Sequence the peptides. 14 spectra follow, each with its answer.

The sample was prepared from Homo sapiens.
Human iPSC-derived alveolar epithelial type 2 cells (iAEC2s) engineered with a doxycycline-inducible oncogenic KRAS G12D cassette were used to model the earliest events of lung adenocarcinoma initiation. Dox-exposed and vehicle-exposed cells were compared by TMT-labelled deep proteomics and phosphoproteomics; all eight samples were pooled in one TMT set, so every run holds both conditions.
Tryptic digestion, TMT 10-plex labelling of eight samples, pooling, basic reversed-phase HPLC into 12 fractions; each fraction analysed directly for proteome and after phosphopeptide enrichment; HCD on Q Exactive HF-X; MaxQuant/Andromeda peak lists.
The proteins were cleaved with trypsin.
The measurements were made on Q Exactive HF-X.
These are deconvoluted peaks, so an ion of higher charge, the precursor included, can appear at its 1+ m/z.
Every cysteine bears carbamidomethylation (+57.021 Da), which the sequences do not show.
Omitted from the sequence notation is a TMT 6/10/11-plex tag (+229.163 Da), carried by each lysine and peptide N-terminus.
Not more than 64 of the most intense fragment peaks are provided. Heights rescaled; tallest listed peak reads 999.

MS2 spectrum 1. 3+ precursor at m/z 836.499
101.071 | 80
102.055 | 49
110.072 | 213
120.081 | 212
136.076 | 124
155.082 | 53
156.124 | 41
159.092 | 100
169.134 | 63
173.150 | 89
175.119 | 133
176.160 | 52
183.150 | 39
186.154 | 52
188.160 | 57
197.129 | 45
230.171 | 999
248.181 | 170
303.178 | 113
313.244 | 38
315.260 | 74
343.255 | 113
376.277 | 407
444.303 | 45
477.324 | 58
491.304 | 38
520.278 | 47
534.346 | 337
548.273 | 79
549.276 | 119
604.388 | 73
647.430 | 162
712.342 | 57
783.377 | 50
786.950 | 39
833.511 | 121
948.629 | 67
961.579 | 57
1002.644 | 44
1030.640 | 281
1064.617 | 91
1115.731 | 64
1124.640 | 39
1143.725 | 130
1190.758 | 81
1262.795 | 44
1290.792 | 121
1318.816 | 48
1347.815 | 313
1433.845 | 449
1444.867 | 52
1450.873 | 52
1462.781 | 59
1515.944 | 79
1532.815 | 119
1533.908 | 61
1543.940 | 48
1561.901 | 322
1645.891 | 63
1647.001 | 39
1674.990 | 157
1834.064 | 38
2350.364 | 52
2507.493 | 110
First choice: LTFKLEQDQLWIGTK, 99%
Measured neutral mass: 2506.475 Da
Peaks accounted for: 101.071 [immonium Q], 102.055 [immonium E], 120.081 [immonium F], 159.092 [immonium W], 230.171 [tag ion], 315.260 [a1], 343.255 [b1], 376.277 [y1], 444.303 [b2], 477.324 [y2], 534.346 [y3], 647.430 [y4], 833.511 [y5], 948.629 [b4], 1190.758 [b6], 1318.816 [b7], 1433.845 [b8], 1533.908 [a9], 1561.901 [b9], 1647.001 [a10], 1674.990 [b10], 2507.493 [precursor]

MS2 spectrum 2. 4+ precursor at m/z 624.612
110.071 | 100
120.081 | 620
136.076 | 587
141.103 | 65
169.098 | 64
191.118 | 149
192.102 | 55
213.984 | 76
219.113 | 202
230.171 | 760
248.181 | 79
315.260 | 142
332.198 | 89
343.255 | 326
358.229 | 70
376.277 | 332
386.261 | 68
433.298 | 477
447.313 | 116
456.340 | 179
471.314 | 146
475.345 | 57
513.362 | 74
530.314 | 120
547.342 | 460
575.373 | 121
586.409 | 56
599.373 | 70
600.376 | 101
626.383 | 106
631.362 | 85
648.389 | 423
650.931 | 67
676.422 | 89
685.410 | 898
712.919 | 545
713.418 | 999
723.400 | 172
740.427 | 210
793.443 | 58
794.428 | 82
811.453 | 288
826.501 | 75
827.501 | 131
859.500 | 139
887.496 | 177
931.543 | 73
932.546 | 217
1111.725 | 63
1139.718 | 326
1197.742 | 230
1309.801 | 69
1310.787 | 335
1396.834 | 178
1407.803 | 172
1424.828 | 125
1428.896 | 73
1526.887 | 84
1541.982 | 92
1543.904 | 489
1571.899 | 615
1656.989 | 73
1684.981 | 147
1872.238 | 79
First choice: IIGGDPKGNNFLYTNGK, 99%
Measured neutral mass: 2494.419 Da
Peaks accounted for: 120.081 [immonium F], 136.076 [immonium Y], 230.171 [tag ion], 315.260 [a1], 343.255 [b1], 376.277 [y1], 433.298 [y2], 456.340 [b2], 513.362 [b3], 530.314 [y3-NH3], 547.342 [y3], 626.383 [internal PKGN], 631.362 [y4-NH3], 648.389 [y4], 685.410 [b5], 712.919 [b10++], 740.427 [internal PKGNN], 793.443 [y5-H2O], 794.428 [y5-NH3], 811.453 [y5], 887.496 [internal PKGNNF], 1111.725 [a7], 1139.718 [b7], 1310.787 [b9], 1396.834 [a10], 1407.803 [b10-NH3], 1424.828 [b10], 1543.904 [a11], 1571.899 [b11], 1656.989 [a12], 1684.981 [b12]

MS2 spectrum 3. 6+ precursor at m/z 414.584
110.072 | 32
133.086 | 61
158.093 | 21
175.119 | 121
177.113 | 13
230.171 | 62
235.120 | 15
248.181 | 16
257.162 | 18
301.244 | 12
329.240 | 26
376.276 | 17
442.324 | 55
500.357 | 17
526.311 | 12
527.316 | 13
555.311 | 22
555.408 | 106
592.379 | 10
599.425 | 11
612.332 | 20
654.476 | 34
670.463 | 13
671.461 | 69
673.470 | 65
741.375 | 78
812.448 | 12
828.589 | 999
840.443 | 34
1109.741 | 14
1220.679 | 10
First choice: TSHGEVISVPHKIITHLR, 90%
Measured neutral mass: 2481.460 Da
Peaks accounted for: 110.072 [immonium H], 158.093 [y1-NH3], 175.119 [y1], 230.171 [tag ion], 526.311 [y4], 527.316 [a3], 555.311 [b3], 612.332 [b4], 741.375 [b5], 812.448 [a6], 840.443 [b6], 1109.741 [y7]

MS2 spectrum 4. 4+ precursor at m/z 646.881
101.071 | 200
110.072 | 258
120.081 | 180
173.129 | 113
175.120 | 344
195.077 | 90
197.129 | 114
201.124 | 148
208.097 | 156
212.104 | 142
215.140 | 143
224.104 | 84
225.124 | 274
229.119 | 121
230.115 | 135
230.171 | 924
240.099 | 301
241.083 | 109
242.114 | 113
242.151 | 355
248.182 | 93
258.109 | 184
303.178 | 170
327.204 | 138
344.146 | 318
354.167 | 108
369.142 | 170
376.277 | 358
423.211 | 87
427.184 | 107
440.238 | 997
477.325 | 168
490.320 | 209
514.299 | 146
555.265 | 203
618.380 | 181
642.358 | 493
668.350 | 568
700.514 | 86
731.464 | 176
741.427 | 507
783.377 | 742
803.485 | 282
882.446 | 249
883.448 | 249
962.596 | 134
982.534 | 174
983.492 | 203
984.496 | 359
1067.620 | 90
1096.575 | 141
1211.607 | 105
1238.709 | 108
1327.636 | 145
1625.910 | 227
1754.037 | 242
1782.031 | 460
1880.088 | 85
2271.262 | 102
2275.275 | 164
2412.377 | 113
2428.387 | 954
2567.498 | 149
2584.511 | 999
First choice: LKMMFEKGEPTQTK, 90%
Measured neutral mass: 2583.495 Da
Peaks accounted for: 101.071 [immonium Q], 120.081 [immonium F], 230.171 [tag ion], 376.277 [y1], 477.325 [y2], 700.514 [b2], 803.485 [y5], 962.596 [b4], 1238.709 [b6], 1754.037 [a9], 1782.031 [b9], 2584.511 [precursor]

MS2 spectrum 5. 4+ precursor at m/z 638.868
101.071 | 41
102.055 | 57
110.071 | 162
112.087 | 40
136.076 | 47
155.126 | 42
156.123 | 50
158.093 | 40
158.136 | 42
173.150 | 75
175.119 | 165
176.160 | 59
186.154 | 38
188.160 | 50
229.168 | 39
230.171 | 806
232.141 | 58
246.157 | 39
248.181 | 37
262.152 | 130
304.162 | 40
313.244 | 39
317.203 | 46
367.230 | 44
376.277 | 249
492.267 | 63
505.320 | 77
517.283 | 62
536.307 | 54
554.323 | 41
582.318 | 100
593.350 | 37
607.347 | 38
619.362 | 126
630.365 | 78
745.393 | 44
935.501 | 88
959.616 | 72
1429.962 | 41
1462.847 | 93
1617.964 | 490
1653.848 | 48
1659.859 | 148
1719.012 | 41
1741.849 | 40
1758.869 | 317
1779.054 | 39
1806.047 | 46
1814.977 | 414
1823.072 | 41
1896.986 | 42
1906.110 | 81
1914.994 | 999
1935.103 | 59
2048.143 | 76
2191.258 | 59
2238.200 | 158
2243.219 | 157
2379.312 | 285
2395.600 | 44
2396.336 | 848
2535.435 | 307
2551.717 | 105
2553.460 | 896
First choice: MKLQEKGDTSQNEK, 90%
Measured neutral mass: 2551.443 Da
Peaks accounted for: 101.071 [immonium Q], 102.055 [immonium E], 230.171 [tag ion], 376.277 [y1], 505.320 [y2], 619.362 [y3], 935.501 [y6], 959.616 [b4], 1617.964 [b8], 1719.012 [b9], 1806.047 [b10], 2048.143 [b12]

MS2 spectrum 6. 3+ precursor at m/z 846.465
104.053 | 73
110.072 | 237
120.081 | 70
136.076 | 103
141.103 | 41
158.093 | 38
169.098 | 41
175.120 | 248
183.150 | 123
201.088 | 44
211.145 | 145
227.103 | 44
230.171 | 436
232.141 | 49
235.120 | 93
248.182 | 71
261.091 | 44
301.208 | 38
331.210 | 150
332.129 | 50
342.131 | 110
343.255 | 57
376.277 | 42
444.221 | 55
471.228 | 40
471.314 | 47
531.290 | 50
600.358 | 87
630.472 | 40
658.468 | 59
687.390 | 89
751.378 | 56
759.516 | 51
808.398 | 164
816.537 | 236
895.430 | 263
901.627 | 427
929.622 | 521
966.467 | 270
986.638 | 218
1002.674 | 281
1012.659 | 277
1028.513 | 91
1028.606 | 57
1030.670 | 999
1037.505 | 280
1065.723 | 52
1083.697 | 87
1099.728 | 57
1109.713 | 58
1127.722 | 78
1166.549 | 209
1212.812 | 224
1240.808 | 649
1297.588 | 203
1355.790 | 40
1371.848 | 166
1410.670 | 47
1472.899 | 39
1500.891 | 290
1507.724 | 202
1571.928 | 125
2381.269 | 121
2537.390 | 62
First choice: AKTGLTPLMEAASGGYAEVGR, 99%
Measured neutral mass: 2536.373 Da
Peaks accounted for: 104.053 [immonium M], 136.076 [immonium Y], 158.093 [y1-NH3], 175.120 [y1], 183.150 [internal PL-CO], 201.088 [internal EA], 211.145 [internal PL], 230.171 [tag ion], 232.141 [y2], 261.091 [internal ME], 301.208 [b1], 331.210 [y3], 332.129 [internal MEA], 471.228 [internal PLME], 531.290 [y5], 630.472 [a2], 658.468 [b2], 751.378 [y7], 759.516 [b3], 808.398 [y8], 816.537 [b4], 895.430 [y9], 901.627 [a5], 929.622 [b5], 966.467 [y10], 1002.674 [a6], 1012.659 [b6-H2O], 1030.670 [b6], 1037.505 [y11], 1099.728 [a7], 1109.713 [b7-H2O], 1127.722 [b7], 1166.549 [y12], 1212.812 [a8], 1240.808 [b8], 1297.588 [y13], 1371.848 [b9], 1410.670 [y14], 1472.899 [a10], 1500.891 [b10], 1507.724 [y15], 1571.928 [b11], 2537.390 [precursor]

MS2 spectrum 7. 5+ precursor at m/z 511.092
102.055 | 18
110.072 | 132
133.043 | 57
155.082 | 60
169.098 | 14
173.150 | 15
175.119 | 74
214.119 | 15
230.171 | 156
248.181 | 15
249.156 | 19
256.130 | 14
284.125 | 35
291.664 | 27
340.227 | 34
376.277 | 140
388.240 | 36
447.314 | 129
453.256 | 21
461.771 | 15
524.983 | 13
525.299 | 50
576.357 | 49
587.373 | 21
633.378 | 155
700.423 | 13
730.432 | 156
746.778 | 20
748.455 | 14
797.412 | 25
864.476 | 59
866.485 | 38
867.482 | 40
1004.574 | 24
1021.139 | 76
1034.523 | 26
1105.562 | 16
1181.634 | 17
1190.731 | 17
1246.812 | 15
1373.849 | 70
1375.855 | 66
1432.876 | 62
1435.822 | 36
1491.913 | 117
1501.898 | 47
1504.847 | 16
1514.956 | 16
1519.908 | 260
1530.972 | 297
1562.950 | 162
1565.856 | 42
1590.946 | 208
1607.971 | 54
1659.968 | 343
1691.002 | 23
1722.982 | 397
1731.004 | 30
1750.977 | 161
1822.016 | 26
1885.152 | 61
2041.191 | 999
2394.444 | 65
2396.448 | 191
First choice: SSKKGAEGSACAPGEAK, 99%
Measured neutral mass: 2550.424 Da
Peaks accounted for: 102.055 [immonium E], 133.043 [immonium C(cam)], 230.171 [tag ion], 284.125 [internal PGE], 376.277 [y1], 447.314 [y2], 576.357 [y3], 633.378 [y4], 730.432 [y5], 867.482 [b11-NH3++], 1246.812 [b6], 1375.855 [b7], 1432.876 [b8], 1491.913 [a9], 1501.898 [b9-H2O], 1519.908 [b9], 1562.950 [a10], 1590.946 [b10], 1722.982 [a11], 1750.977 [b11], 1822.016 [b12]

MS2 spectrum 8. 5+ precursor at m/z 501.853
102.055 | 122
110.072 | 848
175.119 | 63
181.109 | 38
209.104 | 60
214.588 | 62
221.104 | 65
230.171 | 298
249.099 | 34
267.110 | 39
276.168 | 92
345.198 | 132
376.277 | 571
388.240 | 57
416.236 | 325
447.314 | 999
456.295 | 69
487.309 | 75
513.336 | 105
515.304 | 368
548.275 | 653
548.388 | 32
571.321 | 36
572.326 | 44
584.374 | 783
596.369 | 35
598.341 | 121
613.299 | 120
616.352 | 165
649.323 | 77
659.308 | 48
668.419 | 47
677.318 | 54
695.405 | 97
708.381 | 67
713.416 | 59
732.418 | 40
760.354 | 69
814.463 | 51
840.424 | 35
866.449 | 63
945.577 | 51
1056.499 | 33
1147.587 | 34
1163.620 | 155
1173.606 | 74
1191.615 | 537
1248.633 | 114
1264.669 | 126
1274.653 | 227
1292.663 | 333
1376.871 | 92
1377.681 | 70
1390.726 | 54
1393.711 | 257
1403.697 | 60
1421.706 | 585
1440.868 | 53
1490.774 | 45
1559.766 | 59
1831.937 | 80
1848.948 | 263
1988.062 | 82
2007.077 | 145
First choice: MHDLNTDQENLVGTHDAPIR, 90%
Measured neutral mass: 2504.229 Da
Peaks accounted for: 102.055 [immonium E], 110.072 [immonium H], 175.119 [y1], 230.171 [tag ion], 456.295 [y4], 571.321 [y5], 613.299 [b3], 708.381 [y6], 840.424 [b5], 866.449 [y8], 1056.499 [b7]

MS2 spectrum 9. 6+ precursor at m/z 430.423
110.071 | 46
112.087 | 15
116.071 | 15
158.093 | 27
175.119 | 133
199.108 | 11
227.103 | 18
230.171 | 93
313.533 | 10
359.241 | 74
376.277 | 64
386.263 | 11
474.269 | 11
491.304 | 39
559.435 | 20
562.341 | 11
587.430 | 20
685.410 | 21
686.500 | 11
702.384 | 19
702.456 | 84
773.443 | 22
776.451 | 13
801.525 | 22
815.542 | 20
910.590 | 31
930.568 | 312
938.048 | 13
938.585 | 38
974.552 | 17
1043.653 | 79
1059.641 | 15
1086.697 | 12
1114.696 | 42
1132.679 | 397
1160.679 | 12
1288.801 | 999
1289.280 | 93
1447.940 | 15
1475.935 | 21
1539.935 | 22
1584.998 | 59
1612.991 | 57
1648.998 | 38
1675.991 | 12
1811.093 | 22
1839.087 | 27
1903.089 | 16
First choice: KDVHM[+15.9949]PKHPELADK, 90%
Measured neutral mass: 2576.494 Da
Peaks accounted for: 110.071 [immonium H], 230.171 [tag ion], 313.533 [b4+++], 376.277 [y1], 491.304 [y2], 559.435 [a1], 562.341 [y3], 587.430 [b1], 702.456 [b2], 801.525 [b3], 910.590 [a4], 938.585 [b4], 1475.935 [b7-CH4SO], 1539.935 [b7], 1612.991 [b8-CH4SO], 1839.087 [b10-CH4SO], 1903.089 [b10]

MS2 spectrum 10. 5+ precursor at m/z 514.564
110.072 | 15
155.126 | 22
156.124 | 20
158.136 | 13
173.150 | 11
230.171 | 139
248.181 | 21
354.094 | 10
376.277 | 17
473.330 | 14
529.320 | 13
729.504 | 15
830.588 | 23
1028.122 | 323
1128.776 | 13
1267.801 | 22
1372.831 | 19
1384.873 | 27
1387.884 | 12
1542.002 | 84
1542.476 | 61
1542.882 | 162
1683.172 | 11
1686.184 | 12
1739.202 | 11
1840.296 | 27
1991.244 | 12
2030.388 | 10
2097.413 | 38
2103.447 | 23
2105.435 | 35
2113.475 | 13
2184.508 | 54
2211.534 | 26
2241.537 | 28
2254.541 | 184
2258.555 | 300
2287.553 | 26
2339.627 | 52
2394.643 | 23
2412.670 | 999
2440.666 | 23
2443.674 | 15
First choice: AAKPKVVKPKK, 90%
Measured neutral mass: 2567.784 Da
Peaks accounted for: 230.171 [tag ion], 376.277 [y1], 729.504 [b3], 830.588 [y3], 1739.202 [b8], 1840.296 [y8]

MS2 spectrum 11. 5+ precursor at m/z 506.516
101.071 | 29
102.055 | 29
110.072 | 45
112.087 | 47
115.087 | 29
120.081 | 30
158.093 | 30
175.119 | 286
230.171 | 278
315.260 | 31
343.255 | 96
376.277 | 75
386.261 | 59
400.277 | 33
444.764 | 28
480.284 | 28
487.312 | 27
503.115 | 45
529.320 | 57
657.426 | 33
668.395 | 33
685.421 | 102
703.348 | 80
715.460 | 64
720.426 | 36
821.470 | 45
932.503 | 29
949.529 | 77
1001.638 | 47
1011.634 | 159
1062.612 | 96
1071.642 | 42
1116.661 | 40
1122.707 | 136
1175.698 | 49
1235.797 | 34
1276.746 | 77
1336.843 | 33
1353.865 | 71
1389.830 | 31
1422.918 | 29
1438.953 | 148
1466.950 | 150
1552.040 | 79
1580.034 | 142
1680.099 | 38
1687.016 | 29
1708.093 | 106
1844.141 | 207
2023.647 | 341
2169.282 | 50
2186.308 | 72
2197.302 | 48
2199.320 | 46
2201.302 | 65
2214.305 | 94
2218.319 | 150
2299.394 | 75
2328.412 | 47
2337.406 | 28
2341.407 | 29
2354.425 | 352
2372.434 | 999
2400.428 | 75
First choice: IGERPKITLLQSSKDR, 99%
Measured neutral mass: 2527.544 Da
Peaks accounted for: 101.071 [immonium Q], 102.055 [immonium E], 112.087 [immonium R-NH3], 158.093 [y1-NH3], 175.119 [y1], 230.171 [tag ion], 315.260 [a1], 343.255 [b1], 400.277 [b2], 503.115 [precursor-NH3^5], 529.320 [b3], 657.426 [a4], 668.395 [b4-NH3], 685.421 [b4], 821.470 [y5], 932.503 [y6-NH3], 949.529 [y6], 1062.612 [y7], 1122.707 [b6-NH3], 1175.698 [y8], 1235.797 [b7-NH3], 1276.746 [y9], 1336.843 [b8-NH3], 1353.865 [b8], 1389.830 [y10], 1438.953 [a9], 1466.950 [b9], 1552.040 [a10], 1580.034 [b10], 1680.099 [a11], 1708.093 [b11], 1844.141 [y12], 2169.282 [y15-NH3], 2186.308 [y15], 2337.406 [b15-NH3], 2354.425 [b15]

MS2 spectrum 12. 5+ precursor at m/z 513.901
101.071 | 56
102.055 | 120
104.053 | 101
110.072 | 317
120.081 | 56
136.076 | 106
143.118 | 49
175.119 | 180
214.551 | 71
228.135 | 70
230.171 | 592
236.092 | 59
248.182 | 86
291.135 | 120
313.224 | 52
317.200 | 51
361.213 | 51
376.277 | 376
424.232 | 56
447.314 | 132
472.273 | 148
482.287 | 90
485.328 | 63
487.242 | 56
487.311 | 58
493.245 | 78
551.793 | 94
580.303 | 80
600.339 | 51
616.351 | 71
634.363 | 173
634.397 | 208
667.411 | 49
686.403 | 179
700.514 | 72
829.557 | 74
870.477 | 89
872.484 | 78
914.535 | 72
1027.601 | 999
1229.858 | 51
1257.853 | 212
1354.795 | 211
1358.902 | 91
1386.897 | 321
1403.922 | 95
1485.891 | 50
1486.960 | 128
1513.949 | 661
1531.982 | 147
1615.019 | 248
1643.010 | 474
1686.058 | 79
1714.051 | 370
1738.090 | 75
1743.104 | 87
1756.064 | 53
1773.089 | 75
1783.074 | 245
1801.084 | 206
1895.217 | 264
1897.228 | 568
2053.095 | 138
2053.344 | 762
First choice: LKEAKEQQASMEEK, 99%
Measured neutral mass: 2564.469 Da
Peaks accounted for: 101.071 [immonium Q], 102.055 [immonium E], 104.053 [immonium M], 230.171 [tag ion], 376.277 [y1], 487.311 [y2-H2O], 616.351 [y3-H2O], 634.363 [y3], 686.403 [internal AKEQ], 700.514 [b2], 829.557 [b3], 1229.858 [a5], 1257.853 [b5], 1358.902 [a6], 1386.897 [b6], 1615.019 [a8], 1643.010 [b8], 1686.058 [a9], 1714.051 [b9], 1773.089 [a10], 1783.074 [b10-H2O], 1801.084 [b10]

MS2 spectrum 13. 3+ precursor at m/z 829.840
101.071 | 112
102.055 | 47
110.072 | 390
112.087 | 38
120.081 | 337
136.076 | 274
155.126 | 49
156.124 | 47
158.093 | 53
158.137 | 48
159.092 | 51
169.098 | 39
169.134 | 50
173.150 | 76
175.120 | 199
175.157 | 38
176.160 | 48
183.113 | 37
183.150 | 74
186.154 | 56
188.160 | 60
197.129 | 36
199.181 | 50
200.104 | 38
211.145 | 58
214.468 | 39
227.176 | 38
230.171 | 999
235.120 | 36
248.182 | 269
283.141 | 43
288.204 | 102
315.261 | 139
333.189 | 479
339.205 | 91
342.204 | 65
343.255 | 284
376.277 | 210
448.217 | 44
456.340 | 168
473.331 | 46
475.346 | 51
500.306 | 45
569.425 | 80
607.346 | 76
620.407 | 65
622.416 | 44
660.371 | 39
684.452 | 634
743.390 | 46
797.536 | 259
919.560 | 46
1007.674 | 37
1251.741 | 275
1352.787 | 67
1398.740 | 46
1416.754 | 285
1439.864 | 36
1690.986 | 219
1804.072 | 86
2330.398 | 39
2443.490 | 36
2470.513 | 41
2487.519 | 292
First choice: LLLDIPLQTPHKLVDTGR, 99%
Measured neutral mass: 2486.498 Da
Peaks accounted for: 101.071 [immonium Q], 110.072 [immonium H], 112.087 [immonium R-NH3], 158.093 [y1-NH3], 175.120 [y1], 183.150 [internal IP-CO], 199.181 [internal LL-CO], 211.145 [internal IP], 227.176 [internal LL], 230.171 [tag ion], 235.120 [internal PH], 315.261 [a1], 333.189 [y3], 339.205 [internal PLQ], 342.204 [internal LLD], 343.255 [b1], 448.217 [y4], 456.340 [b2], 569.425 [b3], 660.371 [y6], 684.452 [b4], 797.536 [b5], 919.560 [internal PHKLVD], 1007.674 [b7], 1251.741 [y9], 1352.787 [y10], 1690.986 [y13], 1804.072 [y14], 2487.519 [precursor]

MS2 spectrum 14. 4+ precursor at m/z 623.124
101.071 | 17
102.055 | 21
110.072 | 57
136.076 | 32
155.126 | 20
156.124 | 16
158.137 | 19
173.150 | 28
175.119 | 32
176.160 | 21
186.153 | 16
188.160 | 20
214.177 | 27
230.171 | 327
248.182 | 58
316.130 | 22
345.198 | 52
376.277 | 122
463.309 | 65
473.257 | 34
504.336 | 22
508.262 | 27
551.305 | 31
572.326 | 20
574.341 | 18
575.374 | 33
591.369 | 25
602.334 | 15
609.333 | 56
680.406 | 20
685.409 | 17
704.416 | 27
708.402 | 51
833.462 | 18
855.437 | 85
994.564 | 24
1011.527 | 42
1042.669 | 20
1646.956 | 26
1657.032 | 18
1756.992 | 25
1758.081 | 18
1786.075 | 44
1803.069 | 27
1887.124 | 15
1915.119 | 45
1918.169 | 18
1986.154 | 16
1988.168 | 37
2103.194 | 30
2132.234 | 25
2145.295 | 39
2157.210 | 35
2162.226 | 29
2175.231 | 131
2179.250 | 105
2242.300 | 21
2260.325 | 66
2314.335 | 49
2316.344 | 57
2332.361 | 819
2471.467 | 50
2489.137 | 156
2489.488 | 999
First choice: DQVIKQKEEEAQK, 90%
Measured neutral mass: 2488.467 Da
Peaks accounted for: 101.071 [immonium Q], 102.055 [immonium E], 230.171 [tag ion], 345.198 [b1], 376.277 [y1], 473.257 [b2], 504.336 [y2], 572.326 [b3], 575.374 [y3], 685.409 [b4], 704.416 [y4], 833.462 [y5], 1042.669 [b5], 1657.032 [b8], 1758.081 [a9], 1786.075 [b9], 1887.124 [a10], 1915.119 [b10], 1918.169 [y10], 1986.154 [b11], 2145.295 [y12], 2489.488 [precursor]